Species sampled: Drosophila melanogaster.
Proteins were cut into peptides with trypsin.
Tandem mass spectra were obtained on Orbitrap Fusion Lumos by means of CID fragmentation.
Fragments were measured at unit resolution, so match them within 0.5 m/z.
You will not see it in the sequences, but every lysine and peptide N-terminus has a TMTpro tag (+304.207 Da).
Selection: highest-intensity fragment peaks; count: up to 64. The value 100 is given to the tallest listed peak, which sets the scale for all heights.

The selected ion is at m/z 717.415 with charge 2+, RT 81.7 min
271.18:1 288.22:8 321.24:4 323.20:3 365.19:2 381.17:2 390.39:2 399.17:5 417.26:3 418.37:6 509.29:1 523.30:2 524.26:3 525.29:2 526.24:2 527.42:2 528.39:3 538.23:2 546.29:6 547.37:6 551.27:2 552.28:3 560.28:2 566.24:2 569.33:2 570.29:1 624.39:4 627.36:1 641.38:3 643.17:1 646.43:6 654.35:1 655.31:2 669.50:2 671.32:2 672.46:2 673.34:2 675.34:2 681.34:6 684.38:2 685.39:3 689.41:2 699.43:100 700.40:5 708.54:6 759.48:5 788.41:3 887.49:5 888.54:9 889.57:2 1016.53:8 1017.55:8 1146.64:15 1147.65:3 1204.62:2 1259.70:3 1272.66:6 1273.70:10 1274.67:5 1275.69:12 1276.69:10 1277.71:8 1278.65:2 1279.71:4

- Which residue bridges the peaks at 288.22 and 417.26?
  Gap: 129.04 | Match: glutamate (E) | Residue mass: 129.04

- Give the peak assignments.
  1146.64 [b7]; 888.54 [b5]; 288.22 [y2]; 1016.53 [y8]; 1017.55 [b6]; 646.43 [b3]; 546.29 [y4]; 418.37 [b1]; 708.54 [precursor-H2O++]; 759.48 [b4]; 399.17 [y3-H2O]; 528.39 [y4-H2O]; 1147.65 [b7 isotope]; 417.26 [y3]; 1259.70 [b8]; 788.41 [y6]; 390.39 [a1]; 889.57 [b5 isotope]

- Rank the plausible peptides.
  1. IVELEEELR [fairly high, 90%]
2. IEVLEEELR [very low, 5%]
The peaks leave doubt about the order of one residue pair.